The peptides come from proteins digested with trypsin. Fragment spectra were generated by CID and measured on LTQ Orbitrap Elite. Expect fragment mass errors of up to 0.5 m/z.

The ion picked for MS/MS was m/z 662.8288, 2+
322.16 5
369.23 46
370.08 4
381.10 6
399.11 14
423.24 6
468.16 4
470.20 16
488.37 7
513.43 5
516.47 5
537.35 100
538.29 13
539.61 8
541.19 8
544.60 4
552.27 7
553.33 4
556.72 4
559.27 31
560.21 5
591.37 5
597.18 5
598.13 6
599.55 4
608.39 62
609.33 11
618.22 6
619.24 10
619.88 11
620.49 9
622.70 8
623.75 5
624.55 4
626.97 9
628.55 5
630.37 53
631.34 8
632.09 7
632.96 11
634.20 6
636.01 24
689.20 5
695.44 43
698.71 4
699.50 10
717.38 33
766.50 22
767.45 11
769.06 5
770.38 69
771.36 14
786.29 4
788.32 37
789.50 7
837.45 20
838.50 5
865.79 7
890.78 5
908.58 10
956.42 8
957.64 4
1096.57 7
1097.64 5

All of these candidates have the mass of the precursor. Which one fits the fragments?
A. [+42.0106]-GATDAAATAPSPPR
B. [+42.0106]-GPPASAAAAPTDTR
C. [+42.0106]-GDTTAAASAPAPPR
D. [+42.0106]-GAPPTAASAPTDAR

[+42.0106]-GDTTAAASAPAPPR, labeled C.

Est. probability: 0.99
Assigned peaks: {"537.35": "y5", "770.38": "b9-H2O", "608.39": "y6", "630.37": "b7", "369.23": "y3", "695.44": "y7", "788.32": "b9", "717.38": "b8", "559.27": "b6", "766.50": "y8", "837.45": "y9", "470.20": "b5-H2O", "399.11": "b4-H2O", "771.36": "b9-H2O isotope", "538.29": "y5 isotope", "767.45": "y8 isotope", "609.33": "y6 isotope", "908.58": "y10", "541.19": "b6-H2O", "956.42": "b11", "631.34": "b7 isotope", "488.37": "b5", "789.50": "b9 isotope", "423.24": "y4-NH3", "591.37": "y6-NH3", "560.21": "b6 isotope", "838.50": "y9 isotope", "370.08": "y3 isotope"}